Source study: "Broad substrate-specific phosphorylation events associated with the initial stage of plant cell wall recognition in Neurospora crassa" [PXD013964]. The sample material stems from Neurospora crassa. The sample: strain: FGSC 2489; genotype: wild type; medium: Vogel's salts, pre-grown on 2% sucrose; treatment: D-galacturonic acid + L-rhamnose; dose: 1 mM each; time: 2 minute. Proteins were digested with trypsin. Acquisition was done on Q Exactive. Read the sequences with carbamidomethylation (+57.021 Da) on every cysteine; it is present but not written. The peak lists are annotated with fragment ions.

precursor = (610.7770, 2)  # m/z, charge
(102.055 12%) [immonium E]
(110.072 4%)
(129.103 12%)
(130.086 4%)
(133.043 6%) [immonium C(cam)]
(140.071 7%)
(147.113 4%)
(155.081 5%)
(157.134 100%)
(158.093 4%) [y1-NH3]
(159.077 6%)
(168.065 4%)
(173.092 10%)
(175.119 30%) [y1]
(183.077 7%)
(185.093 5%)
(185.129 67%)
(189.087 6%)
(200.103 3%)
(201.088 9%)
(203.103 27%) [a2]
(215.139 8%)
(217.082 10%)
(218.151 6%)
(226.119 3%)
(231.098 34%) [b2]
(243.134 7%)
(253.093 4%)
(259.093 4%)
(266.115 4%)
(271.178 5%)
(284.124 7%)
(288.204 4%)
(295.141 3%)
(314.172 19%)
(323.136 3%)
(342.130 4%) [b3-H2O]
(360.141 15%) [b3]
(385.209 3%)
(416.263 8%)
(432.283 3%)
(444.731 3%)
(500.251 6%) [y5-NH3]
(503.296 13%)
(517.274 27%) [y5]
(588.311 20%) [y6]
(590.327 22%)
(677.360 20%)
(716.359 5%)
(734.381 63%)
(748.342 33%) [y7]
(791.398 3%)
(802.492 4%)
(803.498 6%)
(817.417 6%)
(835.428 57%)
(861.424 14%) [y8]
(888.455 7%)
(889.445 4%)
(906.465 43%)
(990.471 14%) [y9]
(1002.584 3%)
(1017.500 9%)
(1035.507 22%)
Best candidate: TEELCAPTGSR
P(correct): 90%
PTMs: only the fixed ones | Elemental formula: C48H81N15O20S | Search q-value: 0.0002